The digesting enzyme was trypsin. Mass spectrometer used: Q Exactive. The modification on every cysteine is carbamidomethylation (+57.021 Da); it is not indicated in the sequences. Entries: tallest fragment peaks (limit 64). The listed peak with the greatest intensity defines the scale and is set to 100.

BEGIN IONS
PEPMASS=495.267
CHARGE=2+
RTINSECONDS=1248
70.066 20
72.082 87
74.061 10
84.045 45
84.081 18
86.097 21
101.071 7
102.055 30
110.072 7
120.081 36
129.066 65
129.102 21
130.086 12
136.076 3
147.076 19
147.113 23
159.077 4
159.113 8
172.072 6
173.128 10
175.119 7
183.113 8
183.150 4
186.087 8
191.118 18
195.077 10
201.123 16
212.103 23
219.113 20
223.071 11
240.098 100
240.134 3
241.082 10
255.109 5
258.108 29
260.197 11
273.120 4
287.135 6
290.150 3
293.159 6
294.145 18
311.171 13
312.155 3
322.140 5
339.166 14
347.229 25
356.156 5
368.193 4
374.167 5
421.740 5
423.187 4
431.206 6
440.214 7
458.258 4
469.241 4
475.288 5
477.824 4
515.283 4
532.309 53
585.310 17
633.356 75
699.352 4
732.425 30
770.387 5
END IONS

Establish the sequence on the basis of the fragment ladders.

Since the precursor at m/z 495.267 has charge 2+, its neutral mass is 988.519 Da.

y series from the C-terminal end, starting value H2O + H+ (19.018):
y1 147.113: +128.095 = K
y2 260.197: +113.084 = L/I
y3 347.229: +87.032 = S
y4 475.288: +128.059 = Q
y5 532.309: +57.021 = G
y6 633.356: +101.047 = T
y7 732.425: +99.069 = V
From: last y ion; to: whole peptide (MH+); difference: 257.10 = a gap (could be A + W, or C(+57.02) + P, or E + Q, in either order)

These singly charged ions give only part of the sequence: [257.10 Da]VTGQSLK. Leu and Ile weigh the same, so both are written L.

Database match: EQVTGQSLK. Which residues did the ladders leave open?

The gap of 257.10 is EQ, calculated 257.101.
Whole peptide: calculated 988.519 Da, measured 988.519.

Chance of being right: 99%
Marked peaks:
- 240.098: b2-H2O
- 72.082: immonium V
- 633.356: y6
- 532.309: y5
- 84.045: immonium E-H2O
- 732.425: y7
- 102.055: a1
- 258.108: b2
- 347.229: y3
- 147.113: y1
- 86.097: immonium L/I
- 129.102: y1-H2O
- 84.081: immonium K-NH3
- 201.123: int(VT)
- 339.166: b3-H2O
- 130.086: y1-NH3
- 260.197: y2
- 241.082: b2-NH3
- 173.128: int(VT-CO)
- 74.061: immonium T
- 183.113: int(VT-H2O)
- 186.087: int(GQ)
- 440.214: b4-H2O
- 101.071: immonium Q
- 287.135: int(TGQ)
- 374.167: int(TGQS)
- 475.288: y4
- 255.109: int(GQS-H2O)
- 421.740: y8-H2O++
- 458.258: y4-NH3
- 273.120: int(GQS)
- 159.077: int(TG)
- 515.283: y5-NH3